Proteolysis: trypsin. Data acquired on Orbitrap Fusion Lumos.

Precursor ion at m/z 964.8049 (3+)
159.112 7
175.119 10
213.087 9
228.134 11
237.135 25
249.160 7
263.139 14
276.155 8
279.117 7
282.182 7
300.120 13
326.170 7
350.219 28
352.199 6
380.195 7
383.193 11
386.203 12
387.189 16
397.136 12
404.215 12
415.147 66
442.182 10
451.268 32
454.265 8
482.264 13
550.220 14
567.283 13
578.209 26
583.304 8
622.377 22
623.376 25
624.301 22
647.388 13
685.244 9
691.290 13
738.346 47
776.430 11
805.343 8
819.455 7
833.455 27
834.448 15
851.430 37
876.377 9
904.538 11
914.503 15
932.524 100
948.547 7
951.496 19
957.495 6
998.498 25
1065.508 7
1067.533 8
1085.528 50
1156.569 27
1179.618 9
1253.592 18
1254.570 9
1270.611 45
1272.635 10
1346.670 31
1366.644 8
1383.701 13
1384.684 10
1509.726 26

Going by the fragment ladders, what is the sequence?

With m/z 964.8049 and charge 3+, the precursor has a neutral mass of 2891.393 Da.

y ions in order from the C-terminus, measured from water plus a proton (19.018):
y2 276.155: +257.137 = a gap, perhaps E + K, or R + T
y3 404.215: +128.060 = Q
y4 567.283: +163.068 = Y
y5 624.301: +57.018 = G
y6 738.346: +114.045 = N
y7 851.430: +113.084 = L/I
y8 998.498: +147.068 = F
y9 1085.528: +87.030 = S
y10 1156.569: +71.041 = A
y11 1270.611: +114.042 = N
y12 1383.701: +113.090 = L/I
From the last y ion up to MH+: 1508.70 = residues not identified by this step

b ions: N-terminus first, starting mass one proton (1.007):
b2 237.135: +236.128 = a gap, perhaps H + V
b3 350.219: +113.084 = L/I
b4 451.268: +101.049 = T
b6 647.388: +196.120 = a gap, perhaps P + V
b7 776.430: +129.042 = E
b8 833.455: +57.025 = G
b9 932.524: +99.069 = V
b? 1346.670: +414.146 = residues not identified by this step
b? 1509.726: +163.056 = Y

So far the sequence reads [236.128]LT[196.120]EGV[414.146]YLNASFLNGYQ[257.137], with masses in place of the unread parts. Each L may be isoleucine.

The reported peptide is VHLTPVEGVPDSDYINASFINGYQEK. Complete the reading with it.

Gap 236.128 -> VH (236.127)
Gap 196.120 -> PV (196.121)
Gap 414.146 -> PDSD (414.139)
Gap 257.137 -> EK (257.138)
The peptide's calculated mass is 2891.398 Da.

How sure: 0.99
Fragment assignments: y2 = 276.155; y3 = 404.215; y4 = 567.283; y5 = 624.301; y6 = 738.346; y7 = 851.430; y8 = 998.498; y9 = 1085.528; y10 = 1156.569; y11 = 1270.611; y12 = 1383.701; b2 = 237.135; b3 = 350.219; b4 = 451.268; b6 = 647.388; b7 = 776.430; b8 = 833.455; b9 = 932.524; b13 = 1346.670; b14 = 1509.726; y3-H2O = 386.203; y3-NH3 = 387.189; y11-NH3 = 1253.592; int. PD = 213.087; int. IN = 228.134; int. PDS = 300.120; int. PVE = 326.170; int. HLT = 352.199; int. PVEG = 383.193; int. PDSD = 415.147; int. PVEGV = 482.264; int. PDSDY = 578.209